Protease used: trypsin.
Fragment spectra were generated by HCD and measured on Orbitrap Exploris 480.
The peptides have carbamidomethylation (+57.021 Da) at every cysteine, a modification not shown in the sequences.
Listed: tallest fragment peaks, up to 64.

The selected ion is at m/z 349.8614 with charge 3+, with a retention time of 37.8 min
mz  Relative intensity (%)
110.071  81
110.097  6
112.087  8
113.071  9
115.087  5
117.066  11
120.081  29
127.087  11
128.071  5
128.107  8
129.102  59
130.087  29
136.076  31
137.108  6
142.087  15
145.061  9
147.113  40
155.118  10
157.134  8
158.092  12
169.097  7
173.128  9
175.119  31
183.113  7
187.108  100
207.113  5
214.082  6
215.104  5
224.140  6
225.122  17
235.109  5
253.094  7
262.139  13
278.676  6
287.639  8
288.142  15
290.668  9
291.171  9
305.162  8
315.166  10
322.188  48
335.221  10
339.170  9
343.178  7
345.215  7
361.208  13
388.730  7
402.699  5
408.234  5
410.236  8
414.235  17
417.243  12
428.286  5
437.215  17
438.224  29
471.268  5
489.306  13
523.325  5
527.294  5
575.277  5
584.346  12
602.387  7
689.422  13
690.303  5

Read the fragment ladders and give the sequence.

The precursor sits at m/z 349.8614 with charge 3+, so the neutral mass is 1046.562 Da.

y ions read from the C-terminal end; the starting point is water plus a proton (19.018):
y1 147.113: +128.095 = K
y2 262.139: +115.026 = D
y3 361.208: +99.069 = V
y4 489.306: +128.098 = K
y5 602.387: +113.081 = L/I
y6 689.422: +87.035 = S
From the last y ion to the whole peptide (MH+): 358.15 = a gap of unknown composition

What the steps support is {358.15}SLKVDK; they leave the rest open. Each L may be isoleucine.

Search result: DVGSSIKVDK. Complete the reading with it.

DVGS accounts for the 358.15 gap (calc. 358.149).
Peptide mass: 1046.561 Da (calculated).

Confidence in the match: 99%
Fragment annotation: 147.113 = y_1; 262.139 = y_2; 361.208 = y_3; 489.306 = y_4; 602.387 = y_5; 689.422 = y_6; 345.215 = y_6^2+; 388.730 = y_7^2+; 417.243 = y_8^2+; 215.104 = b_2; 129.102 = y_1-H2O; 130.087 = y_1-NH3; 408.234 = y_8-H2O^2+; 187.108 = a_2; 428.286 = internal SIKV